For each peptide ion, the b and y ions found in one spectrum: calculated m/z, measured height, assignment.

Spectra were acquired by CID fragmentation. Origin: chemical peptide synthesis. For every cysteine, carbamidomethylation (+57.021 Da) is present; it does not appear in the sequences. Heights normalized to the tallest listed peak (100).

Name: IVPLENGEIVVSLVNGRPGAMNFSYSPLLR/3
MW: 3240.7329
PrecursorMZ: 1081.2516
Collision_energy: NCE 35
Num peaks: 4
1139.112 12 y21++
1345.708 12 y25++
1410.229 12 y26++
1515.297 100 y28++

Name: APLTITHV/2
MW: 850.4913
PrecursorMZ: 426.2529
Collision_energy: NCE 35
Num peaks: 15
169.097 15 b2+
255.145 4 y2+
282.181 12 b3+
342.208 10 y6++
356.193 10 y3+
367.713 15 b7++
383.229 9 b4+
390.734 100 y7++
469.277 20 y4+
496.313 3 b5+
570.325 42 y5+
597.361 1 b6+
683.409 41 y6+
734.420 4 b7+
780.461 2 y7+

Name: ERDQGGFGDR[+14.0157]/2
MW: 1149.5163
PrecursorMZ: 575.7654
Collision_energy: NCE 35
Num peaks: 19
189.135 26 y1+
286.151 8 b2+
304.162 6 y2+
311.651 1 y6++
361.183 7 y3+
401.178 25 b3+
481.702 1 b9++
508.251 6 y4+
511.244 100 y9++
529.237 5 b4+
565.273 5 y5+
586.258 2 b5+
622.294 16 y6+
643.279 3 b6+
750.353 27 y7+
790.348 4 b7+
847.369 9 b8+
865.380 19 y8+
962.396 64 b9+

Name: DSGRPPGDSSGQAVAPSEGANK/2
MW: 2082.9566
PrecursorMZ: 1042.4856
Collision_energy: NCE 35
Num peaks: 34
389.214 9 y4+
416.189 7 b4+
513.242 2 b5+
518.257 2 y5+
605.289 4 y6+
610.294 1 b6+
667.316 12 b7+
702.342 64 y7+
773.379 46 y8+
782.343 60 b8+
783.861 1 b17++
834.895 3 y18++
869.375 2 b9+
872.447 8 y9+
912.945 4 y19++
941.456 9 y20++
943.484 9 y10+
956.407 3 b10+
969.433 3 b21++
984.972 100 y21++
1013.428 2 b11+
1128.564 2 y12+
1141.487 11 b12+
1212.524 12 b13+
1215.596 2 y13+
1302.628 51 y14+
1311.592 63 b14+
1382.630 98 b15+
1417.655 1 y15+
1566.714 3 b17+
1668.782 11 y18+
1695.757 15 b18+
1823.815 6 b20+
1824.883 3 y19+

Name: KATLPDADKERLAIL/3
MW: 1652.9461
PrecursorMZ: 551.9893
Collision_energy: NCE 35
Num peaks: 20
414.271 9 b4+
421.777 9 y7++
470.759 6 b9++
479.290 6 y8++
511.324 6 b5+
514.809 37 y9++
535.280 9 b10++
585.408 3 y5+
613.330 3 b11++
620.848 26 y11++
626.351 17 b6+
677.390 11 y12++
697.388 11 b7+
705.391 20 b13++
714.451 11 y6+
727.914 49 y13++
761.933 31 b14++
763.433 100 y14++
812.415 6 b8+
842.546 3 y7+

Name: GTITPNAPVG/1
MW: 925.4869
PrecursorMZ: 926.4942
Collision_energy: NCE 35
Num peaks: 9
272.160 4 y3+
343.198 5 y4+
373.208 2 b4+
554.293 99 y6+
584.304 4 b6+
655.341 100 y7+
752.394 2 b8+
768.425 4 y8+
851.462 26 b9+

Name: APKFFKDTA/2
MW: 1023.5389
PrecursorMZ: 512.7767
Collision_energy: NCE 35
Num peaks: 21
169.097 4 b2+
191.103 4 y2+
222.634 2 b4++
297.192 8 b3+
306.130 2 y3+
360.216 3 b6++
364.684 2 y6++
417.729 6 b7++
428.732 100 y7++
434.225 14 y4+
444.261 15 b4+
468.253 44 b8++
477.258 76 y8++
581.293 22 y5+
591.329 12 b5+
719.424 12 b6+
728.361 46 y6+
834.451 7 b7+
856.456 19 y7+
935.499 2 b8+
953.509 2 y8+

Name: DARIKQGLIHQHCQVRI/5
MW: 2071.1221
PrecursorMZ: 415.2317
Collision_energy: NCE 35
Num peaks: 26
288.203 21 y2+
314.164 5 y7+++
338.184 100 y5++
343.172 53 b3+
359.851 37 y8+++
378.224 26 b10+++
385.219 11 b7++
387.271 42 y3+
397.545 11 y9+++
406.713 21 y6++
441.761 21 b8++
454.247 37 y11+++
456.257 21 b4+
466.597 100 b12+++
470.743 11 y7++
496.933 16 y12+++
498.303 32 b9++
515.330 32 y4+
519.940 11 b13+++
539.272 68 y8++
562.627 11 b14+++
566.833 11 b10++
584.352 21 b5+
595.814 11 y9++
630.862 37 b11++
675.361 11 y5+

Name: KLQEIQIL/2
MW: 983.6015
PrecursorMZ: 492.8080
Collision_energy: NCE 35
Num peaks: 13
242.186 7 b2+
245.186 34 y2+
370.245 32 b3+
373.245 30 y3+
427.261 100 b7++
486.329 6 y4+
499.287 4 b4+
612.372 52 b5+
615.371 15 y5+
740.430 96 b6+
743.430 4 y6+
853.514 67 b7+
856.514 3 y7+

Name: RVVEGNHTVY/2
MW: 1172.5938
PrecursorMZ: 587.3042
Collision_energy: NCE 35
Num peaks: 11
281.150 3 y2+
355.245 3 b3+
396.709 19 b7++
447.233 100 b8++
484.288 8 b4+
496.767 90 b9++
519.256 3 y4+
655.352 10 b6+
690.321 3 y6+
792.411 13 b7+
893.459 5 b8+